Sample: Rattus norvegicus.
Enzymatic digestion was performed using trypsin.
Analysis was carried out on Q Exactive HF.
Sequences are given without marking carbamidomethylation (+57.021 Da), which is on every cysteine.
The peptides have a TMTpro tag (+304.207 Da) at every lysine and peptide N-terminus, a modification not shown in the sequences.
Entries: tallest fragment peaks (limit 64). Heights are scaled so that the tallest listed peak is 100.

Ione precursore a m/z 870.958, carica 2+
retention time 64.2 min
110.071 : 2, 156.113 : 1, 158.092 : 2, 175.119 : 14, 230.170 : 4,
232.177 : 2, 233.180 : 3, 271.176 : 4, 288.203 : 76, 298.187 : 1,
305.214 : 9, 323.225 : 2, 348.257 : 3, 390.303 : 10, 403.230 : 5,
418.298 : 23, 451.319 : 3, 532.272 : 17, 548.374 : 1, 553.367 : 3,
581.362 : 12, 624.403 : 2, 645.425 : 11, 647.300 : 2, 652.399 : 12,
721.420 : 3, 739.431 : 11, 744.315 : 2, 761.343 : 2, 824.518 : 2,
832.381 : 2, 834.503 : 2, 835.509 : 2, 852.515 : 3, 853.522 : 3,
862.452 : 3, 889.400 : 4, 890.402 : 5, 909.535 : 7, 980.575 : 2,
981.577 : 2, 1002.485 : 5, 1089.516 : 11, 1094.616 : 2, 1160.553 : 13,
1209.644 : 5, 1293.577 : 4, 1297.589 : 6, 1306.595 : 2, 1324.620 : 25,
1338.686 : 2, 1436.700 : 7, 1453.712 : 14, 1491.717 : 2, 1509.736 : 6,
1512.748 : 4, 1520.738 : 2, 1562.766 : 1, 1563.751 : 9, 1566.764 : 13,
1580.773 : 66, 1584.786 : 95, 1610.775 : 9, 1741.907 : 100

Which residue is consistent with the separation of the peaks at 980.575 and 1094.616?
The interval measures 114.041 and matches asparagine (N), residue mass 114.043.

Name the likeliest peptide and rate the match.
LYASLGANDEDIR
Conf.: almost certain, 99%

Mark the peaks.
288.203 is y2 | 418.298 is b1 | 532.272 is y4 | 1453.712 is b11 | 175.119 is y1 | 1160.553 is y11 | 652.399 is b3 | 581.362 is b2 | 739.431 is b4 | 1089.516 is y10 | 390.303 is a1 | 305.214 is tag ion | 909.535 is b6 | 890.402 is y8 isotope | 1209.644 is b9 | 403.230 is y3 | 1002.485 is y9 | 889.400 is y8 | 271.176 is y2-NH3 | 721.420 is b4-H2O | 853.522 is b5 isotope | 852.515 is b5 | 862.452 is precursor-NH3++ | 553.367 is a2 | 158.092 is y1-NH3 | 832.381 is y7 | 647.300 is y5 | 1094.616 is b8 | 744.315 is y6-NH3 | 835.509 is b5-H2O isotope | 834.503 is b5-H2O | 761.343 is y6 | 980.575 is b7 | 1338.686 is b10 | 824.518 is a5 | 624.403 is a3 | 1306.595 is y12-NH3

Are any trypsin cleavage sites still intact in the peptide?
There are none.

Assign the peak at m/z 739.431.
At m/z 739.431 the ion is b4, which denotes the first 4 residues (LYAS), charge 1+.

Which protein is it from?
Armadillo repeat-containing protein 8 (Armc8, F1M943), residues 364 to 376 (shared; other genes: 1).

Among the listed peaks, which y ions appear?
y1, y2, y3, y4, y5, y6, y7, y8, y9, y10 and y11.